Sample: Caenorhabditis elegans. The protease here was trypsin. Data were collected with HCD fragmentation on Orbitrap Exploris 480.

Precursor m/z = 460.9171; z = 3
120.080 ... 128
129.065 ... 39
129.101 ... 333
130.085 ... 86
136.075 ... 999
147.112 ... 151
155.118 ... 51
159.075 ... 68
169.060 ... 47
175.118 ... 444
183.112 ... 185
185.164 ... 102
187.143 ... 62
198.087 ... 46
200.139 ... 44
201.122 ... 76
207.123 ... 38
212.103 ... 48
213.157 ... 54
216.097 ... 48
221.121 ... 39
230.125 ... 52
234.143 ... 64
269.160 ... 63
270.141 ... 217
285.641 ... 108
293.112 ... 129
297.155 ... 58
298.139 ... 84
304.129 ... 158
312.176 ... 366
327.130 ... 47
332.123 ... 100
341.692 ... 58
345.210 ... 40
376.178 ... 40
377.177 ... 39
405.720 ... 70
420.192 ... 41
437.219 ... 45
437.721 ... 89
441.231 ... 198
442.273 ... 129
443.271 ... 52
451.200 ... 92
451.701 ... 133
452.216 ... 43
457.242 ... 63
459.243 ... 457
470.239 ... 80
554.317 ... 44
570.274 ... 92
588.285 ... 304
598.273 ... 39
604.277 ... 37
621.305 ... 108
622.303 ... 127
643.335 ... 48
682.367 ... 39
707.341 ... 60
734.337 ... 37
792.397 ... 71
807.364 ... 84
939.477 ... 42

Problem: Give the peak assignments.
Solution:
147.112 y1 +K
345.210 y3 +PT
442.273 y4 +P
441.231 b3 +RFH
221.121 b3++
554.317 b4 +I
682.367 b5 +Q
341.692 b5++
405.720 b6++ +Q
939.477 b7 +E
470.239 b7++
129.101 y1-H2O
130.085 y1-NH3
120.080 imm. F

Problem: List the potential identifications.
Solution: RFHIQQEPPTK
ID confidence: 0.99

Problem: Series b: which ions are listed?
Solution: b3, b4, b5, b6 and b7.

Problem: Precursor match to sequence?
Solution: The calculated m/z is 460.9176, so the error is -1.1 ppm.

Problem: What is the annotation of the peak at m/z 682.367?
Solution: The signal at m/z 682.367 corresponds to b5, namely the first 5 residues (RFHIQ), charge 1+.

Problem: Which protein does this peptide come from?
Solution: Helicase ATP-binding domain-containing protein (drh-3, Q93413), residues 1102 to 1112.